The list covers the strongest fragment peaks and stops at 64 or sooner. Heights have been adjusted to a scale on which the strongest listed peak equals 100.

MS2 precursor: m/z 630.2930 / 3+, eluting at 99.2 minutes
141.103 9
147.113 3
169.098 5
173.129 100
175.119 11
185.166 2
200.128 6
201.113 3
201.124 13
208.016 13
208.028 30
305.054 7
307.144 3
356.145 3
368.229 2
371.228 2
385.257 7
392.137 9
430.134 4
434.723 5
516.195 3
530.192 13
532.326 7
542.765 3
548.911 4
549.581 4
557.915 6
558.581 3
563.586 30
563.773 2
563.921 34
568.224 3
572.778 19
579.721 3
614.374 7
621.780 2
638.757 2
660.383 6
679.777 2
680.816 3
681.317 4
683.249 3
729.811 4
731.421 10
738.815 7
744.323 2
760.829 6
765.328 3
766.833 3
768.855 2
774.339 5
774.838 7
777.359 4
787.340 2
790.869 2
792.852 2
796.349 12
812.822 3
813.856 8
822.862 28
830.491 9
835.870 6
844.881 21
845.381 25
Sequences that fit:
1) SIPAC[+57.0215]TDFEVAQFPLR + a calcium ion in place of two protons (+37.947 Da) (site open) (fairly confident, 90%)
Measured neutral mass: 1887.857 Da
Peak assignments: 173.129 is a2 | 175.119 is y1 | 201.124 is b2 | 368.229 is y3-NH3 | 385.257 is y3 | 532.326 is y4 | 563.586 is y14(3+) | 563.921 is y14(3+) M+1 | 621.780 is y10-NH3(2+) | 660.383 is y5 | 680.816 is y11(2+) | 681.317 is y11(2+) M+1 | 731.421 is y6 | 760.829 is y12(2+) | 787.340 is y13-H2O(2+) | 796.349 is y13(2+) | 830.491 is y7 | 835.870 is y14-H2O(2+) | 844.881 is y14(2+) | 845.381 is y14(2+) M+1

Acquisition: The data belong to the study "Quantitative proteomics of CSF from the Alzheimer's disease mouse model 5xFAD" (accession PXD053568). Sample source (organism): Mus musculus. Experimental condition: material: cerebrospinal fluid. Proteins were cut into peptides with trypsin. Fragmentation by HCD; spectra measured on Q Exactive HF.